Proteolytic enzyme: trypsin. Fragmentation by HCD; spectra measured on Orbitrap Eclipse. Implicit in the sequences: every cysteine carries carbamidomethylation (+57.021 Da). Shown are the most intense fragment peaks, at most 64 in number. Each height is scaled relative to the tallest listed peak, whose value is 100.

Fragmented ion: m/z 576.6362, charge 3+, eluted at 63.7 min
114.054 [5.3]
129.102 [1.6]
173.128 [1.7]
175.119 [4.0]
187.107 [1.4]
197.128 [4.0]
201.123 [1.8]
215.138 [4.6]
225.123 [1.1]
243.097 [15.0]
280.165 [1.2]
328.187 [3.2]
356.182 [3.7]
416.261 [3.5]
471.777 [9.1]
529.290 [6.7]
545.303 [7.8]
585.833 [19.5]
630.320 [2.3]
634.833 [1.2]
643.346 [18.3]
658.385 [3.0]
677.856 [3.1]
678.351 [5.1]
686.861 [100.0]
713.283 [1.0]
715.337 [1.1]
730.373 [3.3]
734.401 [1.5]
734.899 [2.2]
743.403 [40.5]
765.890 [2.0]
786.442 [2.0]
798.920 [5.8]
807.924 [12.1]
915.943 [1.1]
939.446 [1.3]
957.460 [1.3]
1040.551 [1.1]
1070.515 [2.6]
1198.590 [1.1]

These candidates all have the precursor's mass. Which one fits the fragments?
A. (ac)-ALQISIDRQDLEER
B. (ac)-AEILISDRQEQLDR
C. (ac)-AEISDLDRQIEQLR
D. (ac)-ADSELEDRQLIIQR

Select C ((ac)-AEISDLDRQIEQLR). Compare the matched b and y ions: 3 for A, 8 for B, 16 for C and 5 for D.

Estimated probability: 0.99
Annotation: 686.861 -> y11(2+), 743.403 -> y12(2+), 585.833 -> y9(2+), 643.346 -> y10(2+), 243.097 -> b2, 807.924 -> y13(2+), 471.777 -> y7(2+), 545.303 -> y4, 529.290 -> y8(2+), 798.920 -> y13-18(2+), 114.054 -> b1, 678.351 -> y11-17(2+), 175.119 -> y1, 356.182 -> b3, 416.261 -> y3, 328.187 -> a3, 677.856 -> y11-18(2+), 658.385 -> y5, 1070.515 -> b9, 734.899 -> y12-18(2+) isotope, 786.442 -> y6, 201.123 -> internal IS, 173.128 -> internal IS-28, 734.401 -> y12-18(2+), 634.833 -> y10-17(2+), 1040.551 -> y8-17